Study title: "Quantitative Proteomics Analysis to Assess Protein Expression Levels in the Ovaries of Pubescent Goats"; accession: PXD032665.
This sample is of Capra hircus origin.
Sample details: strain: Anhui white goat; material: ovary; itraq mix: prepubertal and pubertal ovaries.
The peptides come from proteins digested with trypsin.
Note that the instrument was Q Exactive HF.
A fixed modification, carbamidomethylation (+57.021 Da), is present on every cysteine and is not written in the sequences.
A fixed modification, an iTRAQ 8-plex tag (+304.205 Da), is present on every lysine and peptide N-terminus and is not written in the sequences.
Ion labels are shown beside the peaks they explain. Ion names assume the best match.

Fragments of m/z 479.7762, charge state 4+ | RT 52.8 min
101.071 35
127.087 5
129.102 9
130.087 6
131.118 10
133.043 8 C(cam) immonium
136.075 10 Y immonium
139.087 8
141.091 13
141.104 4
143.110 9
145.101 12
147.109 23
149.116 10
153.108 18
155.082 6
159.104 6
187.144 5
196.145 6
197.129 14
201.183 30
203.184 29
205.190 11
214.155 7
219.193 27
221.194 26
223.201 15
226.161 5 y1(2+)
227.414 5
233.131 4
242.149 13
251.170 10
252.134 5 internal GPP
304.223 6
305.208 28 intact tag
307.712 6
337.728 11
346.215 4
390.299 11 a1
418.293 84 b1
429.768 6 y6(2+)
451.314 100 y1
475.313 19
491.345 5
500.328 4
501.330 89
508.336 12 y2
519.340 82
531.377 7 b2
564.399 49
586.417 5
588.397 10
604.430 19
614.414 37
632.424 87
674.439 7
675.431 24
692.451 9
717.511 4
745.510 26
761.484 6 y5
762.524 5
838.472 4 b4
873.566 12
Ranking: {"ILCFYGPPGVGK": "99%"}
Modified residues: only the fixed ones
Molecular formula: C76[13C]14H142N20[15N]2O21S
Monoisotopic mass: 1915.0851 Da
Error: -4.9 ppm
Explained intensity: 24%
Bonds covered: 7 of 11
Neutral mass: 1915.076 Da